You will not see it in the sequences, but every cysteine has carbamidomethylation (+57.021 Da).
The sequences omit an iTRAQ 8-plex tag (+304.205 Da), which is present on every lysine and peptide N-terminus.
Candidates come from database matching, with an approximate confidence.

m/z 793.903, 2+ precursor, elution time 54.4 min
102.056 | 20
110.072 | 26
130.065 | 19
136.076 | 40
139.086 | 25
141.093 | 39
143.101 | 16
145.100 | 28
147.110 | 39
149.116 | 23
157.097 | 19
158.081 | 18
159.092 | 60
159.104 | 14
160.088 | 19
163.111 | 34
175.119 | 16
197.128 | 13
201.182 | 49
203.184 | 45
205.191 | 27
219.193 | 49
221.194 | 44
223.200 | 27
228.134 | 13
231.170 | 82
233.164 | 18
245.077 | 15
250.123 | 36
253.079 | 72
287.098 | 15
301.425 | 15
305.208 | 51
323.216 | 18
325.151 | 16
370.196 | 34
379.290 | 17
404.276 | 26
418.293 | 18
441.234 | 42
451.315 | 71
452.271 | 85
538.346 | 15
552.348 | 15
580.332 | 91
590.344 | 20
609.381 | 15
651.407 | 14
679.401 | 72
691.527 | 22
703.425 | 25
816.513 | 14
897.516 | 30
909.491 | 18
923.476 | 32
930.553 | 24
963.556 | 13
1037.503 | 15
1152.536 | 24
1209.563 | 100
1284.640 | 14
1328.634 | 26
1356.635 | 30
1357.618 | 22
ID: FQVDENDGFLV (very strong)
Calculated mass: 1585.7931 Da; Intensity explained: 34%; Bond coverage: 8 of 10; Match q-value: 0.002; Protein: Xanthine dehydrogenase (C7M84_013571, A0A3R7NW33); Position in protein: 434-444; Species: Penaeus vannamei; Measured neutral mass: 1585.791 Da; Peptide ends: one end was not made by the enzyme
Fragment assignments:
1209.563 → b(8)
580.332 → b(2)
452.271 → b(1)
231.170 → y(2)
679.401 → b(3)
305.208 → tag ion
923.476 → b(5)
1356.635 → b(9)
1328.634 → a(9)
1152.536 → b(7)
102.056 → imm E
1037.503 → b(6)
552.348 → a(2)
287.098 → int. NDG
651.407 → a(3)

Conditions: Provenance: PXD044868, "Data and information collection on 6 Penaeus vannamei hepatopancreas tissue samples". The sample is from Penaeus vannamei. Recorded for this sample: material: hepatopancreas; treatment: white spot syndrome virus infection; time: 12 h post infection. The digesting enzyme was trypsin. The data come from Q Exactive HF.